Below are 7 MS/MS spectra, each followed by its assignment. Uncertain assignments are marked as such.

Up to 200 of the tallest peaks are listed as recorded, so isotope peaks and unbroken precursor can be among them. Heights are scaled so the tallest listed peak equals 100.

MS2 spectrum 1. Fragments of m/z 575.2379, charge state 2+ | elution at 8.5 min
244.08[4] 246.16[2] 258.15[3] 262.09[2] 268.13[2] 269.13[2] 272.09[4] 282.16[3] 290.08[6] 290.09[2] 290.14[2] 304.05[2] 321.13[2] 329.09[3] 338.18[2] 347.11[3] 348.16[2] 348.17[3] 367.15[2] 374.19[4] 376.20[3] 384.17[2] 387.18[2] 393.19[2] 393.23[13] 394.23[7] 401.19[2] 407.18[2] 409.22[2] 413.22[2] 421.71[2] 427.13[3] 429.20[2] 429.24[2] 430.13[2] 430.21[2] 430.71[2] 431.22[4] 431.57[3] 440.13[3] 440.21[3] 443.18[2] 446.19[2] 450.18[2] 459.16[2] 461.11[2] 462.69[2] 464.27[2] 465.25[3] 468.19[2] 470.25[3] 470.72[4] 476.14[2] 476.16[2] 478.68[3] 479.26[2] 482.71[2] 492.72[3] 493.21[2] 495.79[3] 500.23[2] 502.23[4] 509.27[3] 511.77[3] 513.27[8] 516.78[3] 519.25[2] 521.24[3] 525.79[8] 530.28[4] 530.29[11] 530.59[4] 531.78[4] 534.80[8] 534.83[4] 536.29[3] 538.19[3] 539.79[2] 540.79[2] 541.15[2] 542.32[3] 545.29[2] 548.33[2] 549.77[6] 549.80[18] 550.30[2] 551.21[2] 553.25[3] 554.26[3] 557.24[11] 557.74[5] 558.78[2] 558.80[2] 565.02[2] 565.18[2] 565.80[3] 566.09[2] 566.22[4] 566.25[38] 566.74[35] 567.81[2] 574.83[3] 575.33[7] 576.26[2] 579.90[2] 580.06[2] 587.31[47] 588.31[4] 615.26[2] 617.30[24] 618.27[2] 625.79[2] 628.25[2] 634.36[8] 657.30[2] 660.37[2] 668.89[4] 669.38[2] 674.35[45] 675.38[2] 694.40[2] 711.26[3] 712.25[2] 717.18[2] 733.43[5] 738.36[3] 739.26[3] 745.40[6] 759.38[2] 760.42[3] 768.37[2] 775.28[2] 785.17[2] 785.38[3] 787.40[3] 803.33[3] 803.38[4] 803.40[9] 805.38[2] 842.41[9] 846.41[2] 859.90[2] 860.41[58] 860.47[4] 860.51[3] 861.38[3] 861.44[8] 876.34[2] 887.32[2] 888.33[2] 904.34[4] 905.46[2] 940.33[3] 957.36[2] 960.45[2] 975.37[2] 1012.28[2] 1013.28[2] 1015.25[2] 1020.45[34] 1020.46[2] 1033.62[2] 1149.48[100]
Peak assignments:
y(2)+: 246.16
y(3)+: 393.23
y(4)+: 530.29
y(5)+: 587.31
y(6)+: 674.35
y(7)+: 803.38
y(8)+: 860.41
y(8)++: 430.71
y(9)+: 1020.45
b(2)+: 290.08
b(3)+: 347.11
b(4)+: 476.16
b(8)+: 904.34
b(9)+: 975.37
y(3)-NH3+: 376.20
y(4)-NH3+: 513.27
y(7)-H2O+: 785.38
y(7)-H2O++: 393.19
y(8)-H2O+: 842.41
b(3)-H2O+: 329.09
b(7)-H2O+: 739.26
b(9)-H2O+: 957.36
a(2)+: 262.09
a(8)+: 876.34
prec-H2O++: 566.25
prec+: 1149.48
y(3)+ isotope: 394.23
prec-H2O++ isotope: 566.74
y(5)+ isotope: 588.31
Potential peptides:
- EC[Carbamidomethyl]GESGHFAR (prob. 99%)

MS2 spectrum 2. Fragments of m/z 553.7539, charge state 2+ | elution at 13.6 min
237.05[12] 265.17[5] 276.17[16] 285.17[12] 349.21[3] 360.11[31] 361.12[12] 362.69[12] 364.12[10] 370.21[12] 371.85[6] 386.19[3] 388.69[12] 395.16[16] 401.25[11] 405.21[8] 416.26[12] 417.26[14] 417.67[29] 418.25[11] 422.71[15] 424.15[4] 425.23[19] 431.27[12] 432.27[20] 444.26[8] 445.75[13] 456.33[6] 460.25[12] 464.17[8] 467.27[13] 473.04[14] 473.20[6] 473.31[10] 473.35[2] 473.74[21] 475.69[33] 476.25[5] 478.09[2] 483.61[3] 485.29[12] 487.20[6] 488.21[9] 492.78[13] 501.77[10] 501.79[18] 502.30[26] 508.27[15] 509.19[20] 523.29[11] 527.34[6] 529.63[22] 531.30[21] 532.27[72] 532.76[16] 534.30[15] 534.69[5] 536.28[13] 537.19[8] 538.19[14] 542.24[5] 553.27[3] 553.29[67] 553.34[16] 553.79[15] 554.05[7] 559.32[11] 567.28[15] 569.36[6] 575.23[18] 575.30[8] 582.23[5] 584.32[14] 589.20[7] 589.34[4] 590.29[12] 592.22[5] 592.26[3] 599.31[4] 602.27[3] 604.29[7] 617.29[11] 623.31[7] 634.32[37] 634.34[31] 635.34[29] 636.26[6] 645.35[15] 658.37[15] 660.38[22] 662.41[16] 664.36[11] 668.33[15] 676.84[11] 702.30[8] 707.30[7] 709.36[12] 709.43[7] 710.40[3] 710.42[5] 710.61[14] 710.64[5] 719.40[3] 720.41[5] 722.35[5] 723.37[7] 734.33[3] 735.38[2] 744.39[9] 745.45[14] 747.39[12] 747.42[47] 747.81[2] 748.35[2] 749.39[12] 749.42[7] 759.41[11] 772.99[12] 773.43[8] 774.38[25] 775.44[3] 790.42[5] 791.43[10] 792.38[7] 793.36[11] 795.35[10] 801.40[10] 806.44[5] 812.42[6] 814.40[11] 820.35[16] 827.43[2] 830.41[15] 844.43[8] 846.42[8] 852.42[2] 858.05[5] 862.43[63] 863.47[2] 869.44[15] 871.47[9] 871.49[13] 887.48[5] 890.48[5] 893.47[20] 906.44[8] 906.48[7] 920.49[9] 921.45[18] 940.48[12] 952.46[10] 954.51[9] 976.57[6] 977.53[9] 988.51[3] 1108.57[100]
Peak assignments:
y(2)+: 276.17
y(3)+: 405.21
y(5)+: 634.32
y(7)+: 862.43
b(3)+: 360.11
b(6)+: 702.30
y(5)-NH3+: 617.29
y(7)-H2O+: 844.43
y(7)-H2O++: 422.71
Potential peptides:
- DEDLTQETR (prob. 70%)
- something unlisted (prob. 30%)

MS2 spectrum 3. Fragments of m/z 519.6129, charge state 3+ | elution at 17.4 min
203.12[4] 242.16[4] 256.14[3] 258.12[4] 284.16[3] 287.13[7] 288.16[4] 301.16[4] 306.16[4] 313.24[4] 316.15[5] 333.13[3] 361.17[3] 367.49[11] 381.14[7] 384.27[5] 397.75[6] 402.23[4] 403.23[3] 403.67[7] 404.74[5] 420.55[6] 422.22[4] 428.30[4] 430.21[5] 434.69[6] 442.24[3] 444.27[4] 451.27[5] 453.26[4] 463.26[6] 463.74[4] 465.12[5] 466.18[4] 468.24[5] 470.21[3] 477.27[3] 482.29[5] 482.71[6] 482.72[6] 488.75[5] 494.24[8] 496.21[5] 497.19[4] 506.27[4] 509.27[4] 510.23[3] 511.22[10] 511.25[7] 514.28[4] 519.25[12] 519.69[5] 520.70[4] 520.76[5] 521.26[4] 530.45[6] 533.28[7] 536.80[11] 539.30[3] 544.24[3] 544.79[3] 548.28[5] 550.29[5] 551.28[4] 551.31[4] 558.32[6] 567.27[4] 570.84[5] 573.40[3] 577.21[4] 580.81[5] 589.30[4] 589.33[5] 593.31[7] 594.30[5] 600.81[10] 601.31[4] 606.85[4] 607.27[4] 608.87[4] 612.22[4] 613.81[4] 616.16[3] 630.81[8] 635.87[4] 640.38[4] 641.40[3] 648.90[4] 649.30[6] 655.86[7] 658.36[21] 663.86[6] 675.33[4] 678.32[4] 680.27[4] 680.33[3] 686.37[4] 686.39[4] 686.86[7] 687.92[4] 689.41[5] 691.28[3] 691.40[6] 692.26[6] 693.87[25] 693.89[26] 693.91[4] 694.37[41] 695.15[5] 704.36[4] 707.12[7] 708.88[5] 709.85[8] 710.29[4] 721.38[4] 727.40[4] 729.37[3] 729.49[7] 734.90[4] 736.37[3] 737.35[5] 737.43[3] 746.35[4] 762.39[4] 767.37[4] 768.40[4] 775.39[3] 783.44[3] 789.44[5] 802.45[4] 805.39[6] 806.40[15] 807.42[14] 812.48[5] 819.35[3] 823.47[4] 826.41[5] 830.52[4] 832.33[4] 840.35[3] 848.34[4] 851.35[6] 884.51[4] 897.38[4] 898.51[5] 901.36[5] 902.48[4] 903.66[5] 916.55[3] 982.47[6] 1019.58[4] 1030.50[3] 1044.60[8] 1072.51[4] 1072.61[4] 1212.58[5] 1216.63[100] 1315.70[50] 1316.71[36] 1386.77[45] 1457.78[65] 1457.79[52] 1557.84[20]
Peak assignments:
y(5)+: 775.39
y(7)++: 509.27
y(8)++: 544.79
y(10)+: 1216.63
y(11)+: 1315.70
y(11)++: 658.36
y(12)++: 693.87
y(13)+: 1457.78
b(3)+: 242.16
b(6)-H2O+: 451.27
y(12)++ isotope: 694.37
y(11)+ isotope: 1316.71
Potential peptides:
- VAAVGAAK[Carbamidomethyl]GERWER (prob. 20%)
- VAAVGAAKGE[Carbamidomethyl]RWER (prob. 10%)
- VAAVGAAKGERWE[Carbamidomethyl]R (prob. 5%)
- something unlisted (prob. 65%)

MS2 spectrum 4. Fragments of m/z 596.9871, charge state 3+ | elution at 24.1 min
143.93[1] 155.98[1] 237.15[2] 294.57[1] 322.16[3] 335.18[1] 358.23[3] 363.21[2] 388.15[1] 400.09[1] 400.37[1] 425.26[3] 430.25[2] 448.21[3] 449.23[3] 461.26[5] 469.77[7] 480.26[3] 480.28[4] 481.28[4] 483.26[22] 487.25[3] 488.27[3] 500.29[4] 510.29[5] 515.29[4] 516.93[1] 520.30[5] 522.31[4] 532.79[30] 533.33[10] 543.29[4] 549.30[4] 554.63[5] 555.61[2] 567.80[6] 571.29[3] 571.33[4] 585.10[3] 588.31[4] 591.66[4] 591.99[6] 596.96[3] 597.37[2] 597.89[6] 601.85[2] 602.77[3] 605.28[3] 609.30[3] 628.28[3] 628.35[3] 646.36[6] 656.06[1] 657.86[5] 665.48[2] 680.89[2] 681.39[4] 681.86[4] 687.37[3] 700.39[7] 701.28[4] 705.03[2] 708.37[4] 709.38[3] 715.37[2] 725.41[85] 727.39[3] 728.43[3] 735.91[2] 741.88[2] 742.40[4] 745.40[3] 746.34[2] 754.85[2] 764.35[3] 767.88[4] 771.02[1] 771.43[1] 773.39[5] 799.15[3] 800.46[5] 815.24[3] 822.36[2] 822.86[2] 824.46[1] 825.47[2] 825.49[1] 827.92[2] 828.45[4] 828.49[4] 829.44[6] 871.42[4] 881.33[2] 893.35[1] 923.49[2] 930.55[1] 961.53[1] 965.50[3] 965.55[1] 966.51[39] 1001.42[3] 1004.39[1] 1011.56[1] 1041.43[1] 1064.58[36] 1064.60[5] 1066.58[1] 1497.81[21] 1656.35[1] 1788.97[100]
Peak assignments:
y(5)+: 571.33
y(6)+: 628.35
y(7)+: 725.41
y(7)++: 363.21
y(8)+: 824.46
y(9)+: 961.53
y(9)++: 481.28
y(14)+: 1497.81
b(6)+: 715.37
b(7)+: 828.45
b(8)+: 965.50
b(8)++: 483.26
b(9)+: 1064.58
b(9)++: 532.79
y(7)-NH3+: 708.37
prec+: 1788.97
Potential peptides:
- KYH[Carbamidomethyl]ASAIHVPGPEVAR (prob. 25%)
- something unlisted (prob. 75%)

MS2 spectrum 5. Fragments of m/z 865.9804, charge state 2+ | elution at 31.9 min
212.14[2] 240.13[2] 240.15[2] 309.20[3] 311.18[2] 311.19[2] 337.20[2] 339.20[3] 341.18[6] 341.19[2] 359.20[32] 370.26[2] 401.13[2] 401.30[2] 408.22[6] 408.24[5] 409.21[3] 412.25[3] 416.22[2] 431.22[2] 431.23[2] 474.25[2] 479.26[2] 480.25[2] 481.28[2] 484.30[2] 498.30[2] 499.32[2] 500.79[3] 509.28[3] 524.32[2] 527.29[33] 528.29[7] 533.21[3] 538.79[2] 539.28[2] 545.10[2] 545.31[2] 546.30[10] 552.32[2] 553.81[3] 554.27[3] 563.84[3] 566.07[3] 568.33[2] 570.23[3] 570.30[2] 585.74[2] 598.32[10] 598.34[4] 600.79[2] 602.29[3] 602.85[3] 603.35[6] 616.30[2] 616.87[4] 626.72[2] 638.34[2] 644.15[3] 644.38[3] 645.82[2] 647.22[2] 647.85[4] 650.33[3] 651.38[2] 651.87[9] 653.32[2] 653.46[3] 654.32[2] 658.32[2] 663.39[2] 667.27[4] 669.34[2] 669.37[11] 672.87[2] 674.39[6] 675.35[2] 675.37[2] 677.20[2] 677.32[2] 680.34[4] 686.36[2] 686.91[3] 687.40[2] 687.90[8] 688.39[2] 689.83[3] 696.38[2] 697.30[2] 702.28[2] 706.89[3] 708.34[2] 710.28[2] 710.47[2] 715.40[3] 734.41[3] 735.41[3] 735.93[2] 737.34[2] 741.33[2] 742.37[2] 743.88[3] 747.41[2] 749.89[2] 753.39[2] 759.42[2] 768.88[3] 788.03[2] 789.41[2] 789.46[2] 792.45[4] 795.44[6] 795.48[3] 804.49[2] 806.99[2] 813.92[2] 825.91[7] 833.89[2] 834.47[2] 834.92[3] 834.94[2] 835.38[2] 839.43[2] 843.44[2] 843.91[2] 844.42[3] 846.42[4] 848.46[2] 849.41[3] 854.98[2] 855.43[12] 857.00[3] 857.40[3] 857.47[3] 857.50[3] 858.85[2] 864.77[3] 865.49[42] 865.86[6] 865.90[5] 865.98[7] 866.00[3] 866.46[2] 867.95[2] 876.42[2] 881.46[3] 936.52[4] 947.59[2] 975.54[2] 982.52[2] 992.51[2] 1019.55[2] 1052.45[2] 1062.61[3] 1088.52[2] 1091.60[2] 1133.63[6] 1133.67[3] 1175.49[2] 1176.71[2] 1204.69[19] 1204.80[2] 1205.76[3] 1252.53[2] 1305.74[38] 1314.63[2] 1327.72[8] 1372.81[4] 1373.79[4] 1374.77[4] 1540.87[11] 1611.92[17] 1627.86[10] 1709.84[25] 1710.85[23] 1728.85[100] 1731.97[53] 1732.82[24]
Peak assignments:
y(4)+: 359.20
y(6)+: 527.29
y(7)+: 598.32
y(8)+: 669.37
y(11)+: 936.52
b(6)+: 524.32
b(8)+: 696.38
b(9)+: 795.44
b(12)+: 1062.61
b(13)+: 1133.63
b(14)+: 1204.69
b(14)++: 602.85
b(15)++: 651.38
b(17)++: 735.41
b(18)+: 1540.87
b(19)+: 1611.92
y(4)-H2O+: 341.18
y(6)-H2O+: 509.28
b(10)-H2O+: 848.46
prec-NH3++: 857.47
int AAPA: 311.18
Potential peptides:
- LAKGPGGDVAPVAAPAPAAT (prob. 85%)
- something unlisted (prob. 15%)

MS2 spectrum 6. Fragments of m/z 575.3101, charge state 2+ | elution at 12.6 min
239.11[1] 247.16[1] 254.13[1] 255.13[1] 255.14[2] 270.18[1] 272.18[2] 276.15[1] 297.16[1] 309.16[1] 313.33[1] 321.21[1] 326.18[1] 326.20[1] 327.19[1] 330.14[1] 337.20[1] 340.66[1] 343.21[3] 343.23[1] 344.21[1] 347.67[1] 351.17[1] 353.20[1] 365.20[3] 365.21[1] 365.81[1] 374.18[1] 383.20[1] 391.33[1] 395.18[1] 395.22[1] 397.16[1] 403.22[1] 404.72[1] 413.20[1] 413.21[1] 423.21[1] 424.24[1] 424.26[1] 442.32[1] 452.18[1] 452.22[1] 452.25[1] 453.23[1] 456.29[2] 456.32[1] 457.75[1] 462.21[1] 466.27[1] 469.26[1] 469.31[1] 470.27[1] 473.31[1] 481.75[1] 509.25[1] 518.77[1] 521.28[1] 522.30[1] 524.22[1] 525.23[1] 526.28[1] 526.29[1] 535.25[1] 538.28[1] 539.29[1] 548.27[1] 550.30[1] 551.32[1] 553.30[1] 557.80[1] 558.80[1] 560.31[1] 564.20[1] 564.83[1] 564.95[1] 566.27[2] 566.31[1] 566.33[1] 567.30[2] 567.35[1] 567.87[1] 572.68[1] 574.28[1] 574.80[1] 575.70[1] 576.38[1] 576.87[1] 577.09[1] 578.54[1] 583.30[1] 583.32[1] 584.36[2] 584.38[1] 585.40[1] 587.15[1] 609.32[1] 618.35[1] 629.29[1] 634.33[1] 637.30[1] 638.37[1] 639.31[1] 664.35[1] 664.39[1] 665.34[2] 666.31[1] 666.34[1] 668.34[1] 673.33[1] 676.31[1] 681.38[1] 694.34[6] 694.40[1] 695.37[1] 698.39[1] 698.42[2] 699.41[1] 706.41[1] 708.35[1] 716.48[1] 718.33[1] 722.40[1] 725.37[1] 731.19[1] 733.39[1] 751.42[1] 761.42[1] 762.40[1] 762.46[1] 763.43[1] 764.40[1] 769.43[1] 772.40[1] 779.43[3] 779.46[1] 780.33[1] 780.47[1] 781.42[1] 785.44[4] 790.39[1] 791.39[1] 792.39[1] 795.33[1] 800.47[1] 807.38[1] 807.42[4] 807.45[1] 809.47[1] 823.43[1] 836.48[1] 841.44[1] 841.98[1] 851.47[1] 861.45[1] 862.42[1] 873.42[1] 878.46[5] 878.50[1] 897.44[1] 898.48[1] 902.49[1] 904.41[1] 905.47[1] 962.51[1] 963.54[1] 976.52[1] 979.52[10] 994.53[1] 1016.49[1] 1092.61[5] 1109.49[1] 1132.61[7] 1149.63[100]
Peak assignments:
y(2)+: 272.18
y(3)+: 343.21
y(4)+: 456.29
y(5)+: 584.36
y(6)+: 698.39
y(7)+: 785.44
y(8)+: 979.52
y(9)+: 1092.61
b(3)+: 365.20
b(4)+: 452.22
b(5)+: 566.27
b(6)+: 694.34
b(6)++: 347.67
b(7)+: 807.42
b(8)+: 878.46
y(2)-NH3+: 255.14
y(3)-NH3+: 326.18
y(6)-NH3+: 681.38
y(8)-NH3++: 481.75
y(9)-NH3++: 538.28
b(5)-H2O+: 548.27
b(6)-H2O+: 676.31
b(7)-NH3+: 790.39
b(7)-H2O++: 395.22
b(8)-NH3+: 861.45
a(3)+: 337.20
a(6)+: 666.34
a(7)+: 779.43
prec-H2O++: 566.31
prec+: 1149.63
int SNQ: 330.14
int LH[Carbamidomethyl]SN: 509.25
y(3)+ isotope: 344.21
b(7)-NH3+ isotope: 791.39
Potential peptides:
- GLH[Carbamidomethyl]SNQIAPR (prob. 75%)
- something unlisted (prob. 25%)

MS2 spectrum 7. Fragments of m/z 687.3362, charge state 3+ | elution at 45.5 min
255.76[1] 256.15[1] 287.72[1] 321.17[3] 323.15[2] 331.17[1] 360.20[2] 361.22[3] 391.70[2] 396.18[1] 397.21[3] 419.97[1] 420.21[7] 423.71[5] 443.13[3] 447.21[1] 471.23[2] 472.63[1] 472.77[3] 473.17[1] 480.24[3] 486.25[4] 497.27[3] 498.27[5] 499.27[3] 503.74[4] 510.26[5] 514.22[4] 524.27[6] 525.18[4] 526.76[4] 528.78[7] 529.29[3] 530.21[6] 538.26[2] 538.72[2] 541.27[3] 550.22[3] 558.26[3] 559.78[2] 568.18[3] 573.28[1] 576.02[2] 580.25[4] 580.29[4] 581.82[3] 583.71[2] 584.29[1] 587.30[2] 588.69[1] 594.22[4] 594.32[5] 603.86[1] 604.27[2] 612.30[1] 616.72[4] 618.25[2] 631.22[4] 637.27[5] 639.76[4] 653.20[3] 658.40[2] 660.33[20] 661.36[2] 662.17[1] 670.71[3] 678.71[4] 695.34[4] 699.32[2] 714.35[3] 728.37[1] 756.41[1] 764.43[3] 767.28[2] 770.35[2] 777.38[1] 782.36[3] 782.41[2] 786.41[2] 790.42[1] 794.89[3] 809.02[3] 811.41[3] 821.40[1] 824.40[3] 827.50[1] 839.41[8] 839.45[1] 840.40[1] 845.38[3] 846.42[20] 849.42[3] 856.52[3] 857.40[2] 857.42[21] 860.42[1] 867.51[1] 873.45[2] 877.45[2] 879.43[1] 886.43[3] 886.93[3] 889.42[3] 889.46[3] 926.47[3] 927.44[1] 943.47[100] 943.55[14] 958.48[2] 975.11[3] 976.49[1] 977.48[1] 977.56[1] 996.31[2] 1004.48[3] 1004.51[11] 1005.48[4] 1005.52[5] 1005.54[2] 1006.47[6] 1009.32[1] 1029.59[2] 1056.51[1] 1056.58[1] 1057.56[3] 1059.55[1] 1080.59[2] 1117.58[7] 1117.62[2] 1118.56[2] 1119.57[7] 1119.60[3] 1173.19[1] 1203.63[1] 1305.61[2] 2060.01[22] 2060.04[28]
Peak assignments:
y(3)+: 360.20
y(5)+: 660.33
y(6)+: 846.42
y(6)++: 423.71
y(7)+: 943.47
y(8)++: 528.78
y(9)+: 1203.63
y(15)++: 839.41
b(6)+: 541.27
b(7)+: 612.30
b(10)+: 857.40
b(11)+: 1004.48
b(12)+: 1117.58
b(17)++: 886.43
y(4)-NH3+: 480.24
b(8)-H2O+: 695.34
b(9)-H2O+: 782.36
b(17)-H2O++: 877.45
a(11)+: 976.49
int PWY: 447.21
y(8)++ isotope: 529.29
b(11)+ isotope: 1005.48
Potential peptides:
- PPSTSAATSGFIPWYHANR (prob. 99%)

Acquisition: Organism of origin: Arabidopsis thaliana. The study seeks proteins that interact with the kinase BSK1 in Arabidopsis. Seedling proteins extracted in sucrose/Tris buffer, anti-GFP magnetic bead immunoprecipitation, DTT reduction, iodoacetamide alkylation, trypsin digestion; Easy-nLC 1200 coupled to timsTOF Pro LC-MS/MS. Recorded for this sample: material: seedlings; time: 10 days; extract: anti-GFP immunoprecipitation. The protein sample was treated with trypsin for digestion. Acquisition: CID on timsTOF Pro.